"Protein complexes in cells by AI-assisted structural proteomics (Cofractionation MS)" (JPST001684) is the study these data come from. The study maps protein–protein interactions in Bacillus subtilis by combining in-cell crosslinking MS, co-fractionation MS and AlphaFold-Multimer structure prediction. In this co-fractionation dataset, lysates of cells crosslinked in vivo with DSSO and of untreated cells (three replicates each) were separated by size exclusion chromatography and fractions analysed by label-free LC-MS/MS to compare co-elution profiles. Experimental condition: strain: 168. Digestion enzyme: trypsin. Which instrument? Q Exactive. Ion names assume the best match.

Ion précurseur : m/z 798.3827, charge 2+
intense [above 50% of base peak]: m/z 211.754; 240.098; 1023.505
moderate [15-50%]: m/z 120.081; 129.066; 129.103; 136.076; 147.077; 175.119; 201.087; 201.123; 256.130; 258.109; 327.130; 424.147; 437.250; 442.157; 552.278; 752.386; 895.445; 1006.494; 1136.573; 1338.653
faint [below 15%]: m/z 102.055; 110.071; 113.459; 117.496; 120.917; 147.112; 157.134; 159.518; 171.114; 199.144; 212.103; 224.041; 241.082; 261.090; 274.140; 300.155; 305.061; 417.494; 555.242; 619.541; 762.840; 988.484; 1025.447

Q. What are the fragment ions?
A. 240.098 [b(2)-H2O] | 1023.505 [y(8)] | 1338.653 [y(11)] | 895.445 [y(7)] | 442.157 [b(4)-H2O] | 752.386 [y(6)] | 175.119 [y(1)] | 437.250 [y(3)] | 136.076 [imm. Y] | 258.109 [b(2)] | 327.130 [b(3)-H2O] | 201.123 [internal TV] | 552.278 [y(4)] | 1006.494 [y(8)-NH3] | 1136.573 [y(9)] | 241.082 [b(2)-NH3] | 555.242 [b(5)-H2O] | 102.055 [a(1)]

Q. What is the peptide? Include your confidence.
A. EQSDIQE[+14.0157]TVDVYR - very likely, 90%

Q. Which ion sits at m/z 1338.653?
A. m/z 1338.653 is labelled y(11), which refers to the last 11 residues (SDIQETVDVYR), charge 1+.

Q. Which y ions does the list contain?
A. y1, y3, y4, y6, y7, y8, y9 and y11.

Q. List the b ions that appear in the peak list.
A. b2.